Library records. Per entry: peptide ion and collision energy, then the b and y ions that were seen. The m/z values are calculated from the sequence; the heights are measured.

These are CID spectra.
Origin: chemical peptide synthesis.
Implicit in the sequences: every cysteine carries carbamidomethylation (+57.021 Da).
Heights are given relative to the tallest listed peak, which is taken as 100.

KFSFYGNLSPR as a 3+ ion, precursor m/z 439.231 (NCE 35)
136.589 ... 7 y2(2+)
180.106 ... 1 y3(2+)
236.648 ... 6 y4(2+)
272.172 ... 43 y2
276.171 ... 3 b2
293.669 ... 11 y5(2+)
322.180 ... 6 y6(2+)
337.171 ... 7 b5(2+)
359.204 ... 100 y3
363.203 ... 2 b3
365.682 ... 9 b6(2+)
403.711 ... 4 y7(2+)
422.703 ... 16 b7(2+)
472.288 ... 22 y4
477.246 ... 2 y8(2+)
479.245 ... 57 b8(2+)
510.271 ... 18 b4
522.761 ... 11 b9(2+)
586.331 ... 9 y5
594.296 ... 2 y10(2+)
643.352 ... 4 y6
673.334 ... 15 b5
730.356 ... 10 b6
844.399 ... 17 b7
957.483 ... 1 b8

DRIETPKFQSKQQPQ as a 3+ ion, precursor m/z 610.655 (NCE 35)
244.129 ... 23 y2
272.135 ... 2 b2
385.219 ... 1 b3
422.220 ... 1 y7(2+)
494.267 ... 8 b8(2+)
495.754 ... 5 y8(2+)
500.246 ... 3 y4
514.262 ... 14 b4
558.296 ... 4 b9(2+)
559.801 ... 1 y9(2+)
601.812 ... 4 b10(2+)
615.310 ... 16 b5
628.341 ... 4 y5
658.852 ... 7 y11(2+)
665.859 ... 5 b11(2+)
712.362 ... 4 b6
715.373 ... 15 y6
723.373 ... 1 y12(2+)
729.889 ... 13 b12(2+)
779.915 ... 5 y13(2+)
793.918 ... 100 b13(2+)
840.457 ... 16 b7
842.444 ... 6 b14(2+)
843.432 ... 8 y7
987.526 ... 2 b8
990.500 ... 7 y8

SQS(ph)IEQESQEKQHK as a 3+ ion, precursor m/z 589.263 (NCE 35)
216.098 ... 15 b2
383.096 ... 2 b3
399.217 ... 3 y6(2+)
412.230 ... 1 y3
442.733 ... 9 y7(2+)
507.254 ... 5 y8(2+)
540.325 ... 5 y4
625.223 ... 1 b5
635.805 ... 34 y10(2+)
669.368 ... 1 y5
692.347 ... 24 y11(2+)
775.846 ... 100 y12(2+)
810.339 ... 2 b13(2+)

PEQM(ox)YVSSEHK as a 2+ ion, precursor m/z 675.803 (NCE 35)
227.103 ... 22 b2
284.172 ... 30 y2
355.161 ... 37 b3
413.214 ... 7 y3
500.246 ... 33 y4
502.197 ... 22 b4
562.756 ... 41 y9(2+)
587.278 ... 100 y5
602.751 ... 63 b10(2+)
627.277 ... 19 y10(2+)
665.260 ... 22 b5
686.347 ... 41 y6
764.328 ... 56 b6
849.410 ... 56 y7
851.360 ... 15 b7
996.445 ... 41 y8
1067.435 ... 37 b9
1124.504 ... 37 y9
1204.494 ... 19 b10
1253.547 ... 4 y10

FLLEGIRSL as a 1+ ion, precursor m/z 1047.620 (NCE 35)
374.244 ... 5 b3
375.235 ... 4 y3
488.319 ... 4 y4
503.286 ... 5 b4
545.341 ... 100 y5
560.308 ... 6 b5
673.392 ... 7 b6
674.383 ... 9 y6
787.467 ... 21 y7
829.493 ... 80 b7
900.551 ... 8 y8
916.525 ... 37 b8

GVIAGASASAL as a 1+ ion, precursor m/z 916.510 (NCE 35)
469.277 ... 7 b6
519.277 ... 1 y6
556.309 ... 9 b7
576.299 ... 5 y7
627.346 ... 31 b8
647.336 ... 14 y8
714.378 ... 45 b9
760.420 ... 10 y9
785.415 ... 100 b10

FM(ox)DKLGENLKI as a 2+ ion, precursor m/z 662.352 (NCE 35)
260.197 ... 23 y2
295.111 ... 13 b2
373.281 ... 6 y3
410.138 ... 13 b3
457.787 ... 3 y8(2+)
476.216 ... 10 b8(2+)
487.324 ... 23 y4
515.301 ... 10 y9(2+)
532.758 ... 13 b9(2+)
538.233 ... 16 b4
588.818 ... 35 y10(2+)
596.805 ... 68 b10(2+)
616.366 ... 6 y5
651.317 ... 23 b5
673.388 ... 23 y6
708.339 ... 6 b6
786.472 ... 29 y7
837.381 ... 23 b7
914.567 ... 16 y8
951.424 ... 19 b8
1029.594 ... 32 y9
1064.508 ... 100 b9

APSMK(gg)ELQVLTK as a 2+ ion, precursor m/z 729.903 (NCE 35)
248.160 ... 14 y2
256.129 ... 3 b3
351.231 ... 1 y6(2+)
361.245 ... 24 y3
379.679 ... 1 b6(2+)
387.170 ... 6 b4
436.221 ... 1 b7(2+)
460.313 ... 25 y4
500.250 ... 3 b8(2+)
536.822 ... 26 y8(2+)
549.784 ... 4 b9(2+)
588.372 ... 44 y5
602.342 ... 29 y9(2+)
606.326 ... 4 b10(2+)
629.308 ... 30 b5
645.858 ... 55 y10(2+)
656.850 ... 8 b11(2+)
694.384 ... 100 y11(2+)
701.456 ... 66 y6
758.350 ... 15 b6
830.498 ... 54 y7
871.434 ... 28 b7
999.493 ... 25 b8
1072.636 ... 30 y8
1098.561 ... 23 b9
1203.677 ... 11 y9
1211.645 ... 26 b10
1290.709 ... 21 y10
1312.693 ... 12 b11

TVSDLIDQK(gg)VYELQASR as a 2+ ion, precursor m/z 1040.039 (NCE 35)
333.188 ... 8 y3
403.182 ... 3 b4
461.247 ... 21 y4
483.256 ... 1 y8(2+)
516.266 ... 6 b5
557.791 ... 1 b9(2+)
574.331 ... 38 y5
629.350 ... 7 b6
668.354 ... 3 y10(2+)
688.856 ... 1 b11(2+)
703.373 ... 41 y6
725.868 ... 9 y11(2+)
744.377 ... 9 b7
753.378 ... 1 b12(2+)
782.410 ... 7 y12(2+)
809.920 ... 2 b13(2+)
838.952 ... 15 y13(2+)
866.437 ... 100 y7
872.436 ... 9 b8
873.949 ... 2 b14(2+)
896.465 ... 9 y14(2+)
939.981 ... 36 y15(2+)
965.505 ... 66 y8
989.516 ... 2 y16(2+)
1114.574 ... 12 b9
1207.643 ... 33 y9
1213.642 ... 21 b10
1335.702 ... 36 y10
1376.706 ... 13 b11
1450.729 ... 76 y11
1505.748 ... 12 b12
1563.812 ... 21 y12
1618.832 ... 13 b13
1676.897 ... 2 y13
1746.891 ... 10 b14
1817.928 ... 6 b15
1878.956 ... 1 y15
1904.960 ... 4 b16

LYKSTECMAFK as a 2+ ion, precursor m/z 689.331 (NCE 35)
277.155 ... 6 b2
294.181 ... 5 y2
365.218 ... 3 y3
405.250 ... 5 b3
443.694 ... 1 y7(2+)
487.210 ... 2 y8(2+)
492.282 ... 9 b4
496.259 ... 5 y4
507.225 ... 1 b8(2+)
542.744 ... 11 b9(2+)
551.257 ... 100 y9(2+)
593.329 ... 7 b5
616.278 ... 5 b10(2+)
632.789 ... 31 y10(2+)
656.289 ... 71 y5
722.372 ... 9 b6
785.332 ... 8 y6
882.403 ... 2 b7
886.380 ... 24 y7
973.412 ... 91 y8
1013.443 ... 3 b8
1084.480 ... 9 b9
1101.507 ... 22 y9
1231.549 ... 10 b10

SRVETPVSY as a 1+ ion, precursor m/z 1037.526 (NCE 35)
343.209 ... 6 b3
368.182 ... 6 y3
465.234 ... 47 y4
472.251 ... 100 b4
566.282 ... 14 y5
573.299 ... 36 b5
769.420 ... 25 b7
794.393 ... 8 y7
856.452 ... 69 b8
950.494 ... 8 y8

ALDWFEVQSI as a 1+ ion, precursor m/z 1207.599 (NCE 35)
486.235 ... 2 b4
575.304 ... 2 y5
633.303 ... 10 b5
722.372 ... 3 y6
762.346 ... 28 b6
861.414 ... 100 b7
908.451 ... 5 y7
989.473 ... 76 b8
1023.478 ... 3 y8
1076.505 ... 78 b9